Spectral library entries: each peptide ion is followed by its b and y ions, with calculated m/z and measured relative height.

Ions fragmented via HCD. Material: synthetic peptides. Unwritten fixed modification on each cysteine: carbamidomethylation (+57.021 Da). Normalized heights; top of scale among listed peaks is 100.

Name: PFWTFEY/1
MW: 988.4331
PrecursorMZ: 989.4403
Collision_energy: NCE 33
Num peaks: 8
245.128 100 b(2)
311.124 5 y(2)
431.208 43 b(3)
458.192 5 y(3)
532.255 39 b(4)
679.324 9 b(5)
745.319 4 y(5)
808.366 6 b(6)

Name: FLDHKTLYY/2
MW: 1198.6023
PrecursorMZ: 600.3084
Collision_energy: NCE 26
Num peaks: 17
182.081 35 y(1)
261.160 19 b(2)
345.145 50 y(2)
376.187 8 b(3)
412.719 8 y(6)++
428.240 8 b(7)++
470.232 35 y(7)++
509.771 100 b(8)++
513.246 8 b(4)
526.774 23 y(8)++
641.341 8 b(5)
687.371 8 y(5)
742.388 8 b(6)
824.430 12 y(6)
855.472 19 b(7)
939.457 23 y(7)
1018.536 12 b(8)

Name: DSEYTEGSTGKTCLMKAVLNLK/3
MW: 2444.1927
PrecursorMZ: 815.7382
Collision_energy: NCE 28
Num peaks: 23
147.113 16 y(1)
203.066 14 b(2)
260.197 9 y(2)
332.109 43 b(3)
374.240 9 y(3)
458.786 2 y(8)++
487.324 11 y(4)
495.172 14 b(4)
515.328 2 y(9)++
586.392 7 y(5)
596.220 9 b(5)
657.429 11 y(6)
725.262 2 b(6)
738.425 11 y(13)++
785.524 9 y(7)
788.949 16 y(14)++
832.465 18 y(15)++
860.976 82 y(16)++
925.497 66 y(17)++
976.021 100 y(18)++
1057.553 39 y(19)++
1122.074 5 y(20)++
1290.727 5 y(11)

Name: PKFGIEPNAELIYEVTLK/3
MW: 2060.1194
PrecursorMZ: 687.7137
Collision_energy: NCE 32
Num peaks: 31
147.113 9 y(1)
226.155 17 b(2)
260.197 9 y(2)
272.168 1 b(5)++
361.245 16 y(3)
373.223 3 b(3)
376.713 1 y(6)++
385.216 6 b(7)++
430.245 2 b(4)
433.255 2 y(7)++
442.237 7 b(8)++
460.313 13 y(4)
477.756 15 b(9)++
542.277 24 b(10)++
543.329 9 b(5)
589.356 21 y(5)
598.819 16 b(11)++
655.361 2 b(12)++
672.372 33 b(6)
695.385 6 y(12)++
752.419 100 y(6)
801.414 3 b(14)++
865.503 64 y(7)
883.467 10 b(8)
954.504 11 b(9)
978.587 36 y(8)
1083.547 27 b(10)
1107.630 15 y(9)
1178.667 6 y(10)
1196.631 14 b(11)
1389.762 2 y(12)

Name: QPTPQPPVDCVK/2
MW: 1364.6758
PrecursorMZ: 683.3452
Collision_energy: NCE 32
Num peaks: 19
147.113 12 y(1)
226.119 33 b(2)
246.181 3 y(2)
327.166 11 b(3)
406.212 10 y(3)
407.710 8 y(7)++
424.219 11 b(4)
520.266 6 y(9)++
521.239 7 y(4)
552.278 2 b(5)
570.790 2 y(10)++
619.316 1 y(11)++
620.307 1 y(5)
717.360 13 y(6)
814.413 100 y(7)
942.471 10 y(8)
1039.524 13 y(9)
1140.572 6 y(10)
1219.578 1 b(11)

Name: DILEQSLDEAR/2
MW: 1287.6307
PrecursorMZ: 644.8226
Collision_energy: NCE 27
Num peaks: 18
175.119 6 y(1)
229.118 100 b(2)
246.156 13 y(2)
342.202 45 b(3)
375.199 13 y(3)
409.704 13 y(7)++
471.245 20 b(4)
474.225 5 y(8)++
490.226 30 y(4)
530.767 40 y(9)++
599.304 4 b(5)
603.310 25 y(5)
686.336 6 b(6)
690.342 79 y(6)
818.400 85 y(7)
947.443 89 y(8)
1043.489 3 b(9)
1060.527 51 y(9)

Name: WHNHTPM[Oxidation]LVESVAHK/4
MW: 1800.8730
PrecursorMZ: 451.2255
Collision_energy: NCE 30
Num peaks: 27
147.113 23 y(1)
181.108 2 y(5)+++
227.642 2 y(4)++
271.158 10 y(5)++
284.172 27 y(2)
288.127 2 b(4)++
324.146 11 b(2)
338.651 6 b(5)++
355.209 45 y(3)
376.202 2 y(10)+++
438.188 2 b(3)
454.277 14 y(4)
460.695 100 b(7)++
515.273 2 y(9)++
517.237 53 b(8)++
539.272 2 y(14)+++
541.309 41 y(5)
563.800 10 y(10)++
566.771 16 b(9)++
575.247 3 b(4)
631.293 7 b(10)++
670.352 37 y(6)
676.295 7 b(5)
769.420 8 y(7)
882.504 6 y(8)
920.383 7 b(7)
1033.467 6 b(8)

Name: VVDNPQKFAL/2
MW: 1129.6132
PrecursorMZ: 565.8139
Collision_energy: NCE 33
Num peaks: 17
132.102 57 y(1)
199.144 100 b(2)
203.139 44 y(2)
314.171 36 b(3)
350.207 7 y(3)
352.211 20 y(6)++
428.214 25 b(4)
478.302 46 y(4)
525.267 19 b(5)
606.361 8 y(5)
653.325 21 b(6)
703.414 98 y(6)
781.420 26 b(7)
817.457 27 y(7)
928.489 49 b(8)
932.484 52 y(8)
999.526 19 b(9)

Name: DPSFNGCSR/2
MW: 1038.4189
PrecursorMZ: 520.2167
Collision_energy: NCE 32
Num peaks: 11
175.119 11 y(1)
213.087 31 b(2)
262.151 8 y(2)
300.119 30 b(3)
422.182 8 y(3)
462.703 31 y(8)++
479.203 42 y(4)
561.230 3 b(5)
593.246 100 y(5)
740.314 73 y(6)
827.346 88 y(7)

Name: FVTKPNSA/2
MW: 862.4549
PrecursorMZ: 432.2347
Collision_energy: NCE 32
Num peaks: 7
177.087 5 y(2)
247.144 9 b(2)
291.130 5 y(3)
388.183 100 y(4)
516.278 8 y(5)
617.325 37 y(6)
716.394 8 y(7)

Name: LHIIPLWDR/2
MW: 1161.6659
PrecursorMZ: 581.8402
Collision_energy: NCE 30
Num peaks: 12
175.119 11 y(1)
251.150 100 b(2)
343.685 1 y(5)++
364.234 63 b(3)
476.225 1 y(3)
477.318 9 b(4)
525.298 32 y(8)++
589.309 1 y(4)
686.362 73 y(5)
799.446 53 y(6)
912.530 91 y(7)
1049.589 1 y(8)

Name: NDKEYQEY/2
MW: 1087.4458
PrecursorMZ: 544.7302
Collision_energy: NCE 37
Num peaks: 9
182.081 100 y(1)
230.077 12 b(2)
311.124 2 y(2)
358.172 9 b(3)
487.215 32 b(4)
650.278 20 b(5)
778.337 8 b(6)
859.383 3 y(6)
907.379 2 b(7)

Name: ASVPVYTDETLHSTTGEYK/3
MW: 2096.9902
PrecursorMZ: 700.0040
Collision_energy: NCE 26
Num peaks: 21
147.113 2 y(1)
159.076 3 b(2)
258.145 2 b(3)
310.176 7 y(2)
461.717 3 y(8)++
597.288 2 y(5)
633.304 2 y(11)++
690.818 5 y(12)++
698.336 2 y(6)
741.341 9 y(13)++
785.368 6 y(7)
822.873 53 y(14)++
872.407 13 y(15)++
920.934 100 y(16)++
922.427 5 y(8)
970.468 2 y(17)++
1035.510 2 y(9)
1136.558 2 y(10)
1265.601 2 y(11)
1380.628 2 y(12)
1481.675 2 y(13)

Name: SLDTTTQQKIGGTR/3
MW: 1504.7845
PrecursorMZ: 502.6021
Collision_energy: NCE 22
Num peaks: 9
201.123 14 b(2)
316.150 4 b(3)
390.210 3 y(4)
494.780 4 y(9)++
502.256 2 b(9)++
545.304 7 y(10)++
595.828 16 y(11)++
653.341 100 y(12)++
709.884 1 y(13)++